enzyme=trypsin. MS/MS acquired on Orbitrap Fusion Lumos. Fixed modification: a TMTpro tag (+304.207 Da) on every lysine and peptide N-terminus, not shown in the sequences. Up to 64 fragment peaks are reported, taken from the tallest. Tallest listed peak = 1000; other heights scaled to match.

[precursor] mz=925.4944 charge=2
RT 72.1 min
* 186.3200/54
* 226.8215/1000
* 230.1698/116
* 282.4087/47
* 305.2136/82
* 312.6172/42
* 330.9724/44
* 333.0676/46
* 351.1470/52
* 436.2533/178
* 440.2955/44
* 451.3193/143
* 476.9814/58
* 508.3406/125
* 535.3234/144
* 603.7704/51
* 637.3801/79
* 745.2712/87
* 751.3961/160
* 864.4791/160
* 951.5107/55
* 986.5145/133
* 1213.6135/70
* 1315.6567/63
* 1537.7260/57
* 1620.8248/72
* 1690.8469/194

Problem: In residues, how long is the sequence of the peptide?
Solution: Residue count: 11.

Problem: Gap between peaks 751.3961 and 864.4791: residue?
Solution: It works out to 113.0830, which fits leucine or isoleucine (L/I) (residue mass 113.0841).

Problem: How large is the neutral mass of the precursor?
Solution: M = (m/z − 1.00728) × 2 = 1848.974 Da.

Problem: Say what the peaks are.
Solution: 305.2136 [tag ion]; 436.2533 [b1]; 451.3193 [y1]; 508.3406 [y2]; 535.3234 [b2]; 637.3801 [y3]; 751.3961 [b4]; 864.4791 [b5]; 951.5107 [b6]; 986.5145 [y6]; 1213.6135 [b8]; 1315.6567 [y9]

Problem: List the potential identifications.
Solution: MVSEISFDEGK
Probability: 0.99

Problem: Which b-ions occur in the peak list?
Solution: b1, b2, b4, b5, b6 and b8.